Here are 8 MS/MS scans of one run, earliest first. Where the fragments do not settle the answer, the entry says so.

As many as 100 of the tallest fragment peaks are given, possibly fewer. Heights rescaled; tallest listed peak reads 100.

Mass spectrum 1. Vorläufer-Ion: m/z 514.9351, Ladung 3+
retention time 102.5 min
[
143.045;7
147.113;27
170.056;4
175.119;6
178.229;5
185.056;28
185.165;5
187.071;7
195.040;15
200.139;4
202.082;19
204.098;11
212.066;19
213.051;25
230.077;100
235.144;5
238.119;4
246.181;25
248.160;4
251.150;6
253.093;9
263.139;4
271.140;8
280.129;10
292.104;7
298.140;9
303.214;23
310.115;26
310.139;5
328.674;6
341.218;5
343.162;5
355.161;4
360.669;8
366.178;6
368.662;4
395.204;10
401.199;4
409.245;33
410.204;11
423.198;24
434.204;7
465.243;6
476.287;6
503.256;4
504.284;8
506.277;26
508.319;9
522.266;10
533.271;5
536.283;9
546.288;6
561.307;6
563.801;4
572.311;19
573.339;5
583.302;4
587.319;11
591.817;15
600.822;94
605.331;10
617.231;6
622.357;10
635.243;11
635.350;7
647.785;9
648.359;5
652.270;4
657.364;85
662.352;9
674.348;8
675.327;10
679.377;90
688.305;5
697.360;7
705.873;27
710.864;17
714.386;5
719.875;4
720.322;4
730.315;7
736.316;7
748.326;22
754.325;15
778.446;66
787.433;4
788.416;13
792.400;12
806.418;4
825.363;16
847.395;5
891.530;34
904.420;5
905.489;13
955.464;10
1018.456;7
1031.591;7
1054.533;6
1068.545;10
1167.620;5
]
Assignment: DNLGDHLVGNVYVK - very strong, 99%
Modifications: none; Mass error: -0.2 ppm; Share of listed intensity explained: 63%; Bond coverage: 11 of 13; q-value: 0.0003; Observed mass: 1541.783 Da; Specificity: one end was not made by the enzyme
Fragment annotation:
ion	m/z
b(2)	230.077
y(11)++	600.822
y(6)	679.377
y(12)++	657.364
y(7)	778.446
y(8)	891.530
y(3)	409.245
y(13)-NH3++	705.873
y(1)	147.113
internal GDH	310.115
y(2)	246.181
b(2)-NH3	213.051
internal LGDH	423.198
b(7)-NH3	748.326
b(2)-H2O	212.066
y(10)++	572.311
a(2)	202.082
y(11)-H2O++	591.817
b(6)-NH3	635.243
y(5)	622.357
y(5)-NH3	605.331
internal DH	253.093
y(6)-NH3	662.352
internal VGN	271.140
internal GNVY	434.204
b(10)-NH3	1018.456
internal DHLV	465.243
internal DHL	366.178
internal HL	251.150
b(8)-NH3	847.395
y(13)++	714.386
b(9)-NH3	904.420
internal VY-CO	235.144
b(3)	343.162
y(12)-H2O++	648.359
y(10)-NH3++	563.801
b(6)	652.270
internal VY	263.139

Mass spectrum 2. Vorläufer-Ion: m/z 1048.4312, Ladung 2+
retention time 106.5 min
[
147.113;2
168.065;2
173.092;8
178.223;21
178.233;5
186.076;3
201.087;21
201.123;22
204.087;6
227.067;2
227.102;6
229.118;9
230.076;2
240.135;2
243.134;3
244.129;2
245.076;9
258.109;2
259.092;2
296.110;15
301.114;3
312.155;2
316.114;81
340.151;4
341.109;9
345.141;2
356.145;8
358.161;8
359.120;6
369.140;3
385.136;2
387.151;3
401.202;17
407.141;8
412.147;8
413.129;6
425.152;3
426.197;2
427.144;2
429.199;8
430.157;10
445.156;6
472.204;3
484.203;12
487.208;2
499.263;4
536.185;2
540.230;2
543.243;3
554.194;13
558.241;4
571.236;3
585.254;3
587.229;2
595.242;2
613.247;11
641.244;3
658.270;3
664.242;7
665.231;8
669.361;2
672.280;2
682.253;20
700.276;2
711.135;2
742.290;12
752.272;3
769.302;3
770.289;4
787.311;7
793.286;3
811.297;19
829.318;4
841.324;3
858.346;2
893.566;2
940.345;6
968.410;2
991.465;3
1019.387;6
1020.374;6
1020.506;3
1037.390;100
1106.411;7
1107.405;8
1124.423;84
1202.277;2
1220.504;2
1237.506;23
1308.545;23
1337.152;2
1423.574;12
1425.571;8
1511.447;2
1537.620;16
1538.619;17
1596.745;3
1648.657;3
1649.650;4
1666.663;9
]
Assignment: AEDIENDALSPEEQEEC[Methylthio]K isolated at M+1 - very strong, 99%
Modifications: methylthio (MMTS) blocking on C17; Share of listed intensity explained: 84%; Bond coverage: 16 of 17; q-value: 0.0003; Protein: E3 SUMO-protein ligase RanBP2 (Ranbp2, Q9ERU9); Observed mass: 2094.848 Da (M+1 peak)
Fragment annotation:
ion	m/z
y(8)	1037.390
y(9)	1124.423
b(3)	316.114
y(11)	1308.545
y(10)	1237.506
internal LS	201.123
b(2)	201.087
y(5)	682.253
y(6)	811.297
y(13) isotope	1538.619
a(4)	401.202
y(13)	1537.620
y(2)	296.110
y(4)	554.194
y(12)	1423.574
internal PEEQEE	742.290
internal PEEQ	484.203
internal PEEQE	613.247
internal ENDA	430.157
internal DI	229.118
internal ED	245.076
y(14)	1666.663
internal END-H2O	341.109
internal EDI	358.161
b(4)	429.199
internal PEE	356.145
y(9)-NH3	1107.405
y(3)-H2O	407.141
a(2)	173.092
y(5)-NH3	665.231
y(5)-H2O	664.242
b(7)	787.311
y(9)-H2O	1106.411
internal END	359.120
internal PE	227.102
y(8)-NH3	1020.374
y(7)	940.345
y(8)-H2O	1019.387
b(5)	558.241
y(14)-H2O isotope	1649.650
b(7)-NH3	770.289
internal EDI-H2O	340.151
b(8)-NH3	841.324
internal EEQ	387.151
y(6)-H2O	793.286
internal EEQ-H2O	369.140
y(3)	425.152
internal DIEN	472.204
internal NDA	301.114
y(14)-H2O	1648.657
internal IE	243.134
b(6)	672.280
b(8)	858.346
internal EE	259.092
y(1)	147.113
y(4)-H2O	536.185
internal ED-H2O	227.067
internal EQ	258.109
internal ND	230.076
b(5)-H2O	540.230

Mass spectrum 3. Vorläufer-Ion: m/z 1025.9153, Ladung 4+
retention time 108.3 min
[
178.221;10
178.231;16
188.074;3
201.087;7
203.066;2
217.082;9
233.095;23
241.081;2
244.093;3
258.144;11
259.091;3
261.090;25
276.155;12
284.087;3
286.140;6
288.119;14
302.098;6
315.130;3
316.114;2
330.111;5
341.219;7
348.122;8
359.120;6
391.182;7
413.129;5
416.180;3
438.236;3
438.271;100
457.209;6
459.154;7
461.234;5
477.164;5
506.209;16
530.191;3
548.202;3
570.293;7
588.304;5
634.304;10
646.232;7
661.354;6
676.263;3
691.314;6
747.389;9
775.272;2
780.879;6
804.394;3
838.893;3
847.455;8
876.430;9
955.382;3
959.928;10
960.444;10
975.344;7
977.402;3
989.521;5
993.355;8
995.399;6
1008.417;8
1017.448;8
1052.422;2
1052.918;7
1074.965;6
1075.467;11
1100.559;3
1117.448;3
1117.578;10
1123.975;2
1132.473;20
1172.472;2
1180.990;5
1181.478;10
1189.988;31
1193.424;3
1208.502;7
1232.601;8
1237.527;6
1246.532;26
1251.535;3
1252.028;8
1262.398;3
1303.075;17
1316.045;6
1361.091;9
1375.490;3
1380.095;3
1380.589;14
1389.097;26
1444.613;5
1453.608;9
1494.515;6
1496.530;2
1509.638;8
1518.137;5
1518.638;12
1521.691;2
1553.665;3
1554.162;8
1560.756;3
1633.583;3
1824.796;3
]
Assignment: MESEAGADDSAEEGDLLDDDDNEDRGDDQLELKDDEK isolated at M+2 - very strong, 99%
Modifications: none; Share of listed intensity explained: 63%; Bond coverage: 26 of 36; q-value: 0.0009; Protein: Heterogeneous nuclear ribonucleoproteins C1/C2 (Hnrnpc, Q9Z204); Observed mass: 4099.632 Da (M+2 peak)
Fragment annotation:
ion	m/z
y(20)++	1189.988
y(21)++	1246.532
y(24)++	1389.097
b(2)	261.090
a(2)	233.095
y(19)++	1132.473
y(22)++	1303.075
y(4)	506.209
internal SEA	288.119
y(24)-NH3++	1380.589
y(26)++ isotope	1518.638
y(2)	276.155
y(18)++ isotope	1075.467
y(2)-H2O	258.144
y(5)	634.304
y(20)-NH3++	1181.478
y(16)++	959.928
y(9)	1117.578
y(7)	876.430
y(25)++	1453.608
internal ES	217.082
y(6)	747.389
b(3)	348.122
y(27)++ isotope	1554.162
y(17)++	1017.448
y(26)-NH3++	1509.638
y(10)	1232.601
b(10)	993.355
b(10)-H2O	975.344
internal EA	201.087
b(4)-H2O	459.154
y(3)	391.182
internal DNE	359.120
y(13)++	780.879
internal ADD	302.098
y(21)-H2O++	1237.527
internal GDL	286.140
y(18)++	1074.965
b(15)	1494.515
b(3)-H2O	330.111
y(8)	989.521
b(4)	477.164
y(25)-H2O++	1444.613
y(20)-H2O++	1180.990
y(26)++	1518.137
y(13)	1560.756
internal NE	244.093
internal EE	259.091
y(27)++	1553.665
b(7)	676.263
internal AGAD	315.130
b(12)	1193.424
b(5)-H2O	530.191
b(5)	548.202
y(24)-H2O++	1380.095
internal EE-H2O	241.081
internal EEG	316.114
internal DS	203.066

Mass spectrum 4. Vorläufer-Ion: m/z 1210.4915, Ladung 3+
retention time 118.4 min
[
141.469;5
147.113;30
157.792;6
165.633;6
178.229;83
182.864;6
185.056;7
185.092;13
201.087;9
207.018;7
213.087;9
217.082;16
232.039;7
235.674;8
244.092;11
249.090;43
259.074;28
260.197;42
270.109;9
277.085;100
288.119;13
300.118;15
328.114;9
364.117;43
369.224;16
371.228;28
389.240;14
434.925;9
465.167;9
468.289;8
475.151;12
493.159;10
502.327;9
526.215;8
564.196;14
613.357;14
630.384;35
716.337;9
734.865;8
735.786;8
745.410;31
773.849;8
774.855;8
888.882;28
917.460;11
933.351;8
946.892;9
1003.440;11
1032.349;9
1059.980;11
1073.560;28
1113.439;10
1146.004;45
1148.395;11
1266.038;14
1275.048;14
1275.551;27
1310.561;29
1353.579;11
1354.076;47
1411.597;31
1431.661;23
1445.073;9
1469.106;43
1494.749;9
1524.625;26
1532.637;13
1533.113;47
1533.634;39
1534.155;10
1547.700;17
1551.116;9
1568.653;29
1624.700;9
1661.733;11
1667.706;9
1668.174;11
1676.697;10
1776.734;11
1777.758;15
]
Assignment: M[Oxidation]ESEAGADDSAEEGDLLDDDDN[Deamidated]EDRGDDQLELK isolated at M+1 - moderate, 80%; else M[Oxidation]ESEAGADDSAEEGDLLDDDDNEDRGDDQLELK isolated at M+2 - very weak, 10%
A deamidated peptide is hard to tell from a heavier isotope of the unmodified one.
Protein: Heterogeneous nuclear ribonucleoproteins C1/C2 (Hnrnpc, Q9Z204); Observed mass: 3628.453 Da (M+1 peak)
Fragment annotation (best match):
ion	m/z
b(2)	277.085
y(24)++	1354.076
y(28)++	1533.113
y(20)++	1146.004
b(3)	364.117
a(2)	249.090
y(26)++	1469.106
y(2)	260.197
y(5)	630.384
y(6)	745.410
y(25)++	1411.597
y(1)	147.113
y(29)++	1568.653
y(23)++	1310.561
b(2)-H2O	259.074
y(3)-H2O	371.228
y(9)	1073.560
y(22)++ isotope	1275.551
y(28)-NH3++	1524.625
y(13)	1547.700
internal ES	217.082
y(15)	1777.758
b(3)-CH4SO	300.118
y(22)++	1275.048
y(3)	389.240
b(5)	564.196
y(5)-NH3	613.357
y(22)-H2O++	1266.038
internal SEA	288.119
b(4)-H2O	475.151
internal DQ	244.092
y(8)	917.460
y(17)++	1003.440
y(18)++	1059.980
y(31)-NH3++	1668.174
b(4)	493.159
y(31)++	1676.697
b(2)-CH4SO	213.087
y(4)	502.327
a(4)	465.167
y(31)-H2O++	1667.706
y(16)++	946.892
internal SEA-H2O	270.109
internal EA	201.087

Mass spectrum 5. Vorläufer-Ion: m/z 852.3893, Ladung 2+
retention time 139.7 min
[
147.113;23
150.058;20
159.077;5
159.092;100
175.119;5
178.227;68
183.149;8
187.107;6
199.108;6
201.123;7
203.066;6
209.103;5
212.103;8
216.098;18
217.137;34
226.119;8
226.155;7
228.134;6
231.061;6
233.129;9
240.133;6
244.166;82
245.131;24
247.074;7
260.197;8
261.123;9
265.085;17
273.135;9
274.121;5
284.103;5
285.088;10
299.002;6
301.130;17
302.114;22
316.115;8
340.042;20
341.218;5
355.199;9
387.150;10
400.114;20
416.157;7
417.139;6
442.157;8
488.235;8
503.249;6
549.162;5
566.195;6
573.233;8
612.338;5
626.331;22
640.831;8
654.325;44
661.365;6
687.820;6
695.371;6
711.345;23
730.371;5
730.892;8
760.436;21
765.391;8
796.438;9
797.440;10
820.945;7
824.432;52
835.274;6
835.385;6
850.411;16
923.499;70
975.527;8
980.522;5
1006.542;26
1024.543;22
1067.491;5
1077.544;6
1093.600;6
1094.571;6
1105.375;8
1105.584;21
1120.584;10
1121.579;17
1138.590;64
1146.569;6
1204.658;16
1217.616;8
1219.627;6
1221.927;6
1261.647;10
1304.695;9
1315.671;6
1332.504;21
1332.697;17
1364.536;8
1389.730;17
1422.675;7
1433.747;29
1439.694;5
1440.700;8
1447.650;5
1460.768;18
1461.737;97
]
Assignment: YPIEHGIITNWDDM - very strong, 99%
Modifications: none; Mass error: -1.2 ppm; Share of listed intensity explained: 30%; Bond coverage: 7 of 13; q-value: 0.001; Observed mass: 1702.764 Da; Specificity: one end was not made by the enzyme
Fragment annotation:
ion	m/z
immonium W	159.092
b(8)	923.499
b(10)	1138.590
b(11)-NH3++	654.325
b(9)-H2O	1006.542
b(12)-H2O++	711.345
b(9)	1024.543
y(1)	150.058
y(2)	265.085
b(10)-H2O	1120.584
b(2)	261.123
a(2)	233.129
b(12) isotope	1440.700
internal NWD	416.157
y(2)-H2O	247.074
b(12)-NH3	1422.675
internal WDD	417.139
y(4)	566.195
b(4)	503.249
b(12)	1439.694

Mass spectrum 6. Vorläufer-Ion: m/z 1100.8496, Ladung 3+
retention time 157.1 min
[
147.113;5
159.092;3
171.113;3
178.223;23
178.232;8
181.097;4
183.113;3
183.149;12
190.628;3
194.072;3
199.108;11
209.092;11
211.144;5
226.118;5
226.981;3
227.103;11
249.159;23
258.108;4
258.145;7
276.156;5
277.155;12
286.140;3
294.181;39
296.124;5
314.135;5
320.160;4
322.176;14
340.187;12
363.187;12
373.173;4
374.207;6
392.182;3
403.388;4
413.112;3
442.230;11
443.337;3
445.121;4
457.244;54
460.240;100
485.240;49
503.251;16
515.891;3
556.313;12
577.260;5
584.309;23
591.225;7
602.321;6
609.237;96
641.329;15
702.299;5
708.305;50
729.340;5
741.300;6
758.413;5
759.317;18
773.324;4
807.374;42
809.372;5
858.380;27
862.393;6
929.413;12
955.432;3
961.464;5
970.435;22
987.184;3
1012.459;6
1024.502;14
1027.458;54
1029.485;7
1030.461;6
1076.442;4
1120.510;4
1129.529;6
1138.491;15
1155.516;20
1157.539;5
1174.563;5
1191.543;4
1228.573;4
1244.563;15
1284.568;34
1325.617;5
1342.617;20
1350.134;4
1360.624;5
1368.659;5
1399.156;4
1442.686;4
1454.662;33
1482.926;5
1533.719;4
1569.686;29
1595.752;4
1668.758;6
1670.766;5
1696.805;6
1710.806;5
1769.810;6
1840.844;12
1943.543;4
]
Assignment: EPLYVGVDDDKEVATVDGLEQGYVVC[Methylthio]PSEK isolated at M+1 - very strong, 99%
Modifications: methylthio (MMTS) blocking on C26; Share of listed intensity explained: 68%; Bond coverage: 22 of 29; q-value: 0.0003; Protein: ATP-dependent RNA helicase DDX18 (Ddx18, Q8K363); Observed mass: 3299.527 Da (M+1 peak)
Fragment annotation:
ion	m/z
y(4)	460.240
y(5)	609.237
y(9)	1027.458
y(6)	708.305
b(4)-H2O	485.240
y(7)	807.374
y(11)	1284.568
y(13)	1454.662
y(14)	1569.686
b(5)-H2O	584.309
internal LY-CO	249.159
y(8)	970.435
b(12)-H2O	1342.617
y(10)	1155.516
b(4)	503.251
y(10)-NH3	1138.491
b(6)-H2O	641.329
b(3)-H2O	322.176
y(3)	363.187
internal LY	277.155
internal PL-CO	183.149
b(3)	340.187
y(17)	1840.844
a(2)	199.108
y(4)-H2O	442.230
b(2)	227.103
b(2)-H2O	209.092
y(2)-H2O	258.145
y(5)-H2O	591.225
b(5)	602.321
y(16)	1769.810
y(15)	1668.758
internal PLY	374.207
b(7)	758.413
y(2)	276.156
internal PSE	314.135
b(12)	1360.624
y(1)	147.113
internal PL	211.144
internal PSE-H2O	296.124
y(18)-H2O++	961.464
internal YVG	320.160
internal EQ	258.108
internal DKE	373.173
y(26)++	1399.156
internal DGL	286.140
internal VA	171.113

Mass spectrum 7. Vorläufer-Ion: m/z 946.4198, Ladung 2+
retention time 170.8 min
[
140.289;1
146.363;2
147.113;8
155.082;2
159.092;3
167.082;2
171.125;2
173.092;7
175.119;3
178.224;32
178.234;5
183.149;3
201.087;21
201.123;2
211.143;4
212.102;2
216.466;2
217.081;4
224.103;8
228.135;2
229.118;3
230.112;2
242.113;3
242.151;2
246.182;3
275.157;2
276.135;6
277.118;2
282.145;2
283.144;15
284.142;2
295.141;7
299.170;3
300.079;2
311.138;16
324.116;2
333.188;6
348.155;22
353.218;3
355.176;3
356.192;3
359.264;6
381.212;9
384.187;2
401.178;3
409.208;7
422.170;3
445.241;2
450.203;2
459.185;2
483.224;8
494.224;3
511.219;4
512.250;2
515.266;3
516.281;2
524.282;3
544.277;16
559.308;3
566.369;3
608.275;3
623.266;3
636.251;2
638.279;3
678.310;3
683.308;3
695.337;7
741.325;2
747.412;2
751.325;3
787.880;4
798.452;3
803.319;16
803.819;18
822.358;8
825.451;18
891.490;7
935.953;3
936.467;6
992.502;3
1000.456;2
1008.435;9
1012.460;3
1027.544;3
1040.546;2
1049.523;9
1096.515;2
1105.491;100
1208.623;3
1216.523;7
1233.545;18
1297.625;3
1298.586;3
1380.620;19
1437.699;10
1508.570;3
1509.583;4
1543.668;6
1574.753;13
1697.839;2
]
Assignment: AEFYFQPWAQEAVC[Methylthio]R isolated at M+1 - very strong, 99%
Modifications: methylthio (MMTS) blocking on C14; Share of listed intensity explained: 39%; Bond coverage: 12 of 14; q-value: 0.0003; Protein: SWI/SNF-related matrix-associated actin-dependent regulator of chromatin subfamily D member 1 (Smarcd1, Q61466); Observed mass: 1890.825 Da (M+1 peak)
Fragment annotation:
ion	m/z
y(9)	1105.491
b(3)	348.155
b(2)	201.087
y(11)	1380.620
y(10)	1233.545
y(8)	1008.435
y(7)	822.358
a(4)	483.224
a(2)	173.092
y(10)-NH3	1216.523
y(12)	1543.668
b(4)	511.219
y(1)	175.119
y(6)	751.325
immonium W	159.092
y(4)	494.224
y(5)	623.266
internal PWA	355.176
y(10)-H2O++	608.275
y(2)	324.116

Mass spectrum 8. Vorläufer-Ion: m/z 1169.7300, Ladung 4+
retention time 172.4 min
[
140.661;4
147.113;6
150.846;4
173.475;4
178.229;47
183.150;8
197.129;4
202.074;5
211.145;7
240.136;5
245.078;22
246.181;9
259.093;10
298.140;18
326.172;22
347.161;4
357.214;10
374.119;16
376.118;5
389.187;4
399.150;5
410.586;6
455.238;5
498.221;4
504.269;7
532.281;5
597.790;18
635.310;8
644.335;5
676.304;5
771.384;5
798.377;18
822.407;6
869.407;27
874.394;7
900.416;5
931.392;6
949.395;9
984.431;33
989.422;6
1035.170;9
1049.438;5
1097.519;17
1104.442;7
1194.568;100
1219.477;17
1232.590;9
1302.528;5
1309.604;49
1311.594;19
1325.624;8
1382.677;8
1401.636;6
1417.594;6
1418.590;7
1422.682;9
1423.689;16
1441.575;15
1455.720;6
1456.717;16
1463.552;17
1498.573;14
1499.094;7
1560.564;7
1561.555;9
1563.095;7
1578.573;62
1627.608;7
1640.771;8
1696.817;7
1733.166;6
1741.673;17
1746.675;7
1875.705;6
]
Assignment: KWSLEDDDDDEDDPAEAEKEGTEMEDEELDPLDAYMEEVK isolated at M+1 - very strong, 99%
Modifications: none; Share of listed intensity explained: 65%; Bond coverage: 20 of 39; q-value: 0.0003; Protein: Probable ATP-dependent RNA helicase DDX46 (Ddx46, Q569Z5); Observed mass: 4674.891 Da (M+1 peak)
Fragment annotation:
ion	m/z
y(10)	1194.568
b(13)	1578.573
y(11)	1309.604
y(8)	984.431
y(7)	869.407
internal LDP	326.172
internal ED	245.078
y(6)	798.377
internal PAE	298.140
y(10)++	597.790
b(12)	1463.552
y(9)	1097.519
b(10)	1219.477
y(12) isotope	1423.689
internal EDE	374.119
y(3)-H2O	357.214
internal EE	259.093
y(2)	246.181
b(13)-NH3	1561.555
y(12)	1422.682
internal PL-CO	183.150
y(5)	635.310
y(4)	504.269
b(9)	1104.442
internal PL	211.145
b(15)	1746.675
b(7)	874.394
b(13)-H2O	1560.564
b(16)	1875.705
y(1)	147.113
b(8)	989.422
internal DDPA	399.150
b(5)	644.335
internal MED	376.118
internal PAEAE	498.221

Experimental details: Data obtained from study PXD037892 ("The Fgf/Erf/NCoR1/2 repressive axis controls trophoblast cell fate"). Source species: Mus musculus. The study asks how Fgf/Erk signalling inhibition in mouse trophoblast stem cells turns the repressor Erf into a partner of the NCoR1/2 co-repressor complex to drive differentiation. Flag-tagged Erf or Tbl1x was pulled down from nuclear extracts of PD0325901-treated cells and interactors were identified by mass spectrometry. These two runs are Tbl1x-3xFlag pull-downs after PD treatment. Anti-FLAG M2 co-immunoprecipitation from nuclear extracts of Tbl1x-3xFlag trophoblast stem cells; on-bead trypsin/LysC digestion; nano RSLC coupled to Orbitrap Fusion Lumos or Q Exactive HF. Recorded for this sample: strain: TSGFP trophoblast stem cell line; material: trophoblast stem cells; genotype: Tbl1x-3xFlag overexpression; treatment: PD0325901; dose: 3 µM; extract: anti-FLAG co-immunoprecipitation of nuclear extract, on-bead digest; method: Orbitrap Fusion Lumos. The enzyme used for digestion was trypsin. Fragmentation type: HCD.